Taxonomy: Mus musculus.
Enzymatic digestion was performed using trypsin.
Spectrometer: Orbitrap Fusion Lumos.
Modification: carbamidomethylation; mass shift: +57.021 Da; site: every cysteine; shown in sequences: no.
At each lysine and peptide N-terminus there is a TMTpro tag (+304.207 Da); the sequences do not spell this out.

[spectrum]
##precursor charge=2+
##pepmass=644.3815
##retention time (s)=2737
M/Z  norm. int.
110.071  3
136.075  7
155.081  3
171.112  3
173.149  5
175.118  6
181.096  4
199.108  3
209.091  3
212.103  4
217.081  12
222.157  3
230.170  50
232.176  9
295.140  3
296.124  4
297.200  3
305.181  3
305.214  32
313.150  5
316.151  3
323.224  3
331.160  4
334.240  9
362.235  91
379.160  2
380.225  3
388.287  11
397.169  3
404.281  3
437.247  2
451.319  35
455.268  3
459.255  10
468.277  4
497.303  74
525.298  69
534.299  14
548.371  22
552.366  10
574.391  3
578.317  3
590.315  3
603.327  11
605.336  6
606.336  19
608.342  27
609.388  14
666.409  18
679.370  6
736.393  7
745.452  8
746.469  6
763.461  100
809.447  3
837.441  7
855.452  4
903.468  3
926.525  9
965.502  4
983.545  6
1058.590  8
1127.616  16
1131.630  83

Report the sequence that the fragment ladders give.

A neutral mass of 1286.748 Da follows from the precursor at m/z 644.3815 with charge 2+.

We read the y series from the C-terminus, starting from water plus a proton (19.018):
y1 451.319: +432.301 = K(+304.21)
y2 552.366: +101.047 = T
y3 609.388: +57.022 = G
y4 666.409: +57.021 = G
y5 763.461: +97.052 = P
y6 926.525: +163.064 = Y
Between the last y ion and the whole peptide (MH+): 361.23 = G with the terminal +304.21

Starting from a proton (1.007), the b series reads from the N-terminus:
b1 362.235: +361.228 = G with the terminal +304.21
b2 525.298: +163.063 = Y
b4 679.370: +154.072 = a gap that may be G + P (this step gives no order)
b5 736.393: +57.023 = G
b6 837.441: +101.048 = T
Subtracting water and the last b ion from MH+: 432.30 = K(+304.21)

We match the spectrum to GYPGGTK, calculated mass 1286.748 Da.

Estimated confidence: high
Matched peaks: 451.32 -> y(1), 552.37 -> y(2), 609.39 -> y(3), 666.41 -> y(4), 763.46 -> y(5), 926.53 -> y(6), 362.24 -> b(1), 525.30 -> b(2), 679.37 -> b(4), 736.39 -> b(5), 837.44 -> b(6), 745.45 -> y(5)-H2O, 334.24 -> a(1), 497.30 -> a(2), 809.45 -> a(6), 155.08 -> internal PG, 212.10 -> internal PGG, 313.15 -> internal PGGT, 136.08 -> imm(Y), 305.21 -> whole tag